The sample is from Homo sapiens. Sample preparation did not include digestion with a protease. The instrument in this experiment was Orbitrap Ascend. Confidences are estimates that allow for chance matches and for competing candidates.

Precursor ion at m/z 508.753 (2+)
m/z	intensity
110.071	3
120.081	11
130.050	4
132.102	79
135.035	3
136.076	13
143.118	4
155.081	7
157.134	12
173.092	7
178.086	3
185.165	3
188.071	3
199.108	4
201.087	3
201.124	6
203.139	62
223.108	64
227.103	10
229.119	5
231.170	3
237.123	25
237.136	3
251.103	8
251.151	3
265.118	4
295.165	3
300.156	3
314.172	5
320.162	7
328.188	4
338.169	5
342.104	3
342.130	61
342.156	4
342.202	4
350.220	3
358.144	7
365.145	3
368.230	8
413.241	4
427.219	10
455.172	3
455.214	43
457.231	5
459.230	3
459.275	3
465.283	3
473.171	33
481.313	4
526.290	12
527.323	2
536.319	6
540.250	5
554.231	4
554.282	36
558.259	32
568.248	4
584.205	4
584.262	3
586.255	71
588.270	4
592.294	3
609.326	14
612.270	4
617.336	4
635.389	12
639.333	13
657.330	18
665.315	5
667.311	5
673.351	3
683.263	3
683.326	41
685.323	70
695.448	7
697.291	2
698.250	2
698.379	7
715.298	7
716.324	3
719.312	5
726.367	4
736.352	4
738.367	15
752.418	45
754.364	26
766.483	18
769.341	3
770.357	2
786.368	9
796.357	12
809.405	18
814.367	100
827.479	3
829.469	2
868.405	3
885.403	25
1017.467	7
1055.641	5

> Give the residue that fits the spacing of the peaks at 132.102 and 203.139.
The distance between the peaks is 71.037, which fits the residue mass of alanine (A), 71.037.

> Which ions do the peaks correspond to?
ion	m/z
y_1	132.102
y_2	203.139
b_3	358.144
b_4	473.171
b_5	586.255
b_6	685.323
b_7	814.367
b_8	885.403
y_3-H2O	314.172
y_4-H2O	413.241
b_5-H2O	568.248
b_6-H2O	667.311
b_7-H2O	796.357
a_5	558.259
a_6	657.330
a_7	786.368
internal VEA	300.156
internal DLV	328.188
internal PED	342.130
internal LVE	342.202
internal PEDL	455.214
internal EDLV	457.231
internal PEDLV	554.282
internal PEDLVE	683.326

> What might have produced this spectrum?
1) MPEDLVEAL, 99%
Likely also present: SYATLLHVL, 2+, precursor 508.79. Ions: y_2 231.170, b_2 251.103, y_3 368.230, y_4 481.313, y_6 695.448, y_7 766.483